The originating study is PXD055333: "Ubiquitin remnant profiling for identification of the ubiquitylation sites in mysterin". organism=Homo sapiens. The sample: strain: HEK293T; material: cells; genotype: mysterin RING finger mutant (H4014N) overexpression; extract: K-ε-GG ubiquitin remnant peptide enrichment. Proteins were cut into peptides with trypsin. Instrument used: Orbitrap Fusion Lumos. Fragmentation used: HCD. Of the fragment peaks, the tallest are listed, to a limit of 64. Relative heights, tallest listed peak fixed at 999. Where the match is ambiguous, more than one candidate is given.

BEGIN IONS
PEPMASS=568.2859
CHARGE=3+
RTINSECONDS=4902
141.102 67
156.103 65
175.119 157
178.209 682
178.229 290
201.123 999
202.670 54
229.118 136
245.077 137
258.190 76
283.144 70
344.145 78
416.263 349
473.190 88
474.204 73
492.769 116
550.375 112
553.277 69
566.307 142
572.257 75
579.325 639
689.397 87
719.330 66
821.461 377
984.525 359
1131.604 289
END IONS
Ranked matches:
  DIEDVFYK(+114.04)YGAIR, 99%
Chemical formula: C78H115N19O24 | Precursor mass error: -0.2 ppm | Cleavages seen: 8 of 12 | Source protein: Serine/arginine-rich splicing factor 1 (SRSF1, Q07955) | Residues: 31-43 | Protein's organism: Homo sapiens | Neutral mass: 1701.836 Da | Residues whose order the peaks leave open: D1-I2, E3-D4, G10-I12
Fragment ions:
175.119: y1
416.263: y4
579.325: y5
821.461: y6
984.525: y7
492.769: y7^2
1131.604: y8
566.307: y8^2
229.118: b2
473.190: b4
572.257: b5
719.330: b6
201.123: a2
245.077: int(ED)
344.145: int(EDV)
553.277: int(FYK(+114.04))